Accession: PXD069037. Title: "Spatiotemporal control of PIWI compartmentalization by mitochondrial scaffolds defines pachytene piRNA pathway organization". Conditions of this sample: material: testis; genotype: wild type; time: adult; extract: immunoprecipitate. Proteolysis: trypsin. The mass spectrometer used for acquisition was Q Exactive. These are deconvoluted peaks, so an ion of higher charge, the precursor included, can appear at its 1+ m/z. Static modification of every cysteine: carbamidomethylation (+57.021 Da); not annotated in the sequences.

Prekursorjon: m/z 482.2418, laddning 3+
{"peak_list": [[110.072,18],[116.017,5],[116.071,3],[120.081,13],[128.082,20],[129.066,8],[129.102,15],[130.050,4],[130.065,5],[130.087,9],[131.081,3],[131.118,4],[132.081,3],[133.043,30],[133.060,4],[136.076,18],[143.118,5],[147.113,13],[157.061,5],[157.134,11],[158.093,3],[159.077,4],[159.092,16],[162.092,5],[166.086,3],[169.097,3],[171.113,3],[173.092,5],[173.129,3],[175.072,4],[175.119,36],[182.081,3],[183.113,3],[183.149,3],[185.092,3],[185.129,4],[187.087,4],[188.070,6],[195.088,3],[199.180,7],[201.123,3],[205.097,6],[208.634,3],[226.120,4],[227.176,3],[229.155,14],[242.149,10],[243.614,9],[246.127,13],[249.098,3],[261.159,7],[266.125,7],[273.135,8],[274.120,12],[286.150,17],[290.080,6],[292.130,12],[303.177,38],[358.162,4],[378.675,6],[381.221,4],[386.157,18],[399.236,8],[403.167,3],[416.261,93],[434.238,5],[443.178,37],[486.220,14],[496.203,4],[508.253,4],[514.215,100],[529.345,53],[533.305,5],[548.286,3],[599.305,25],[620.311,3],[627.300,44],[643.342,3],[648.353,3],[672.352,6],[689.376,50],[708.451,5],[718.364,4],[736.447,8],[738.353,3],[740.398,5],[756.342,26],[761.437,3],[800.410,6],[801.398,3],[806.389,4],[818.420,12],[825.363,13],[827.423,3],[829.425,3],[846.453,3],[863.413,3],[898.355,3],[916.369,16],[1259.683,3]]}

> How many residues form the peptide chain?
Residue count: 12.

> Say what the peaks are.
y1 175.119
y2 303.177
y3 416.261
y3²⁺ 208.634
y4 529.345
y5 689.376
y6 818.420
b2 249.098
b3 386.157
b4 443.178
b5 514.215
b6 627.300
b7 756.342
b7²⁺ 378.675
b8 916.369
y1-NH3 158.093
y2-NH3 286.150
y3-NH3 399.236
y5-NH3 672.352
y6-H2O 800.410
y6-NH3 801.398
b5-H2O 496.203
b8-H2O 898.355
a3 358.162
a5 486.220
a6 599.305
internal-GA 129.066
internal-AL-CO 157.134
internal-AL 185.129
internal-HG 195.088
internal-LL-CO 199.180
internal-LL 227.176
internal-LQ 242.149
internal-CL-CO 246.127
internal-HGA 266.125
internal-CL 274.120
internal-EC 290.080
internal-LEC 403.167
imm H 110.072
imm C(cam) 133.043

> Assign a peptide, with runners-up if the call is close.
(-17.03)-QHHGALECLLQR (almost certain, 99%)

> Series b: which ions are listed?
b2, b3, b4, b5, b6, b7 and b8.

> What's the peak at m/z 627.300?
m/z 627.300 is b6: the first 6 residues (QHHGAL), charge 1+.

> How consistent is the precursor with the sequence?
Referenced to the computed m/z of 482.2420, the error is -0.4 ppm.